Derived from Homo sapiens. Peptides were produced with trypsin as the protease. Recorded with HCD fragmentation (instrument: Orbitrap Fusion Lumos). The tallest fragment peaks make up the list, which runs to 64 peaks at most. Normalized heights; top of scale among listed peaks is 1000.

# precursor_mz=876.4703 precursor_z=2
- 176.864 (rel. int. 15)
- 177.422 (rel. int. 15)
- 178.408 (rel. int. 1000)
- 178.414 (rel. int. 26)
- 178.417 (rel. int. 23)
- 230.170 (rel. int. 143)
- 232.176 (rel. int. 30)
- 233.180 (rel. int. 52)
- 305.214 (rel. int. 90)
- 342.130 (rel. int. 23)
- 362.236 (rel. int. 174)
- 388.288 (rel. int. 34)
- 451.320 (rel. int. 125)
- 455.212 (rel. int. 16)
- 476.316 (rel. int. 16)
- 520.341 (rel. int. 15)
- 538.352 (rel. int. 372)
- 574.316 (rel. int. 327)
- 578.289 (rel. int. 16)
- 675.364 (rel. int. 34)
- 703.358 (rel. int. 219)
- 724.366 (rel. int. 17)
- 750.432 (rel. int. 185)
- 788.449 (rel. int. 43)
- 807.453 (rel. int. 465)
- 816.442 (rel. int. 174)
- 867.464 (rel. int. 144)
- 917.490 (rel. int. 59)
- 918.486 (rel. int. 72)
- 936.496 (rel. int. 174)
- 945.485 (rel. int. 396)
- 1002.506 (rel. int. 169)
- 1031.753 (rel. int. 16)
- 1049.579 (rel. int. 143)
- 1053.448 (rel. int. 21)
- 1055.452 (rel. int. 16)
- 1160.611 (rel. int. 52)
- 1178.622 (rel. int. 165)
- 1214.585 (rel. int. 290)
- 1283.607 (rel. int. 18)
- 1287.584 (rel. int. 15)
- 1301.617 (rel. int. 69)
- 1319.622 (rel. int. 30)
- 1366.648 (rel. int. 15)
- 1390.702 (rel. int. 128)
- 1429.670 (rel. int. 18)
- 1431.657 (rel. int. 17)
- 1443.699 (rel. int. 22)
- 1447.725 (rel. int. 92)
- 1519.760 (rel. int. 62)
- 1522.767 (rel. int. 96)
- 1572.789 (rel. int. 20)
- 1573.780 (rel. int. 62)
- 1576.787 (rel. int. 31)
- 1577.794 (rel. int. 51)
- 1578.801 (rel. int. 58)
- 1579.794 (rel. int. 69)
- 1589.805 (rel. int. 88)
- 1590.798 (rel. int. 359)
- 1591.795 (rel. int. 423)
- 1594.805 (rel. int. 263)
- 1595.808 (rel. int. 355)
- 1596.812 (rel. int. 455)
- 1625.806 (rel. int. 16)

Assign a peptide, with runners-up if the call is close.
(tmtpro)-GPDELEGPDSK(tmtpro), probability 99%

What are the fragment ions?
- 305.214: tag ion
- 342.130: internal PDE
- 362.236: b1
- 451.320: y1
- 455.212: internal PDEL
- 520.341: y2-18
- 538.352: y2
- 574.316: b3
- 675.364: a4
- 703.358: b4
- 750.432: y4
- 788.449: a5
- 807.453: y5
- 816.442: b5
- 867.464: parent-18^2+
- 917.490: a6
- 918.486: y6-18
- 936.496: y6
- 945.485: b6
- 1002.506: b7
- 1049.579: y7
- 1160.611: y8-18
- 1178.622: y8
- 1214.585: b9
- 1283.607: b10-18
- 1301.617: b10
- 1390.702: y10

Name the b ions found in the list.
b1, b3, b4, b5, b6, b7, b9 and b10.

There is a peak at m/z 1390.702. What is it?
At m/z 1390.702: y10, corresponding to the last 10 residues (PDELEGPDSK), charge 1+.

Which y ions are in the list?
y1, y2, y4, y5, y6, y7, y8 and y10.